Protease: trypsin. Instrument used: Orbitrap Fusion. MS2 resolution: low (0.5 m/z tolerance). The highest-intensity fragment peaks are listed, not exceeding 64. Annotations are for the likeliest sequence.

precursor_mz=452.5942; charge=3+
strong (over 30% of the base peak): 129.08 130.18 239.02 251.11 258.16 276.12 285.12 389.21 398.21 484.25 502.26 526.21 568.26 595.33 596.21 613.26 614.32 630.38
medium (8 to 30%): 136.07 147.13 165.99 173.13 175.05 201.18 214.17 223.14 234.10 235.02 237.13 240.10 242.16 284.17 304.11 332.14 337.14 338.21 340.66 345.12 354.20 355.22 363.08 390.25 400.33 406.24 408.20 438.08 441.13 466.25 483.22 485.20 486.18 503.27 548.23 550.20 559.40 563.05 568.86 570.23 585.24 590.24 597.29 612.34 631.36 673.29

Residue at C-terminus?
K = lysine.

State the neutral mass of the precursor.
1354.761 Da, from (m/z − 1.00728) × 3.

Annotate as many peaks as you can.
y1 at 147.13, y2 at 276.12, y3 at 389.21, y4 at 502.26, y5 at 630.38, b2 at 251.11, b3 at 398.21, b4 at 526.21, b5 at 613.26, b8++ at 484.25, y1-H2O at 129.08, a2 at 223.14, y3 iso1 at 390.25, b5 iso1 at 614.32, y5 iso1 at 631.36

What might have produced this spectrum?
LHFQSLQILEK (prob. 0.99)

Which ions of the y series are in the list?
y1, y2, y3, y4 and y5.

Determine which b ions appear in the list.
b2, b3, b4, b5 and b8.

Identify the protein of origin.
Uncharacterized protein (Tery_2076, Q113K7), residues 402 to 412.

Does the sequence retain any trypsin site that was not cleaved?
It has none.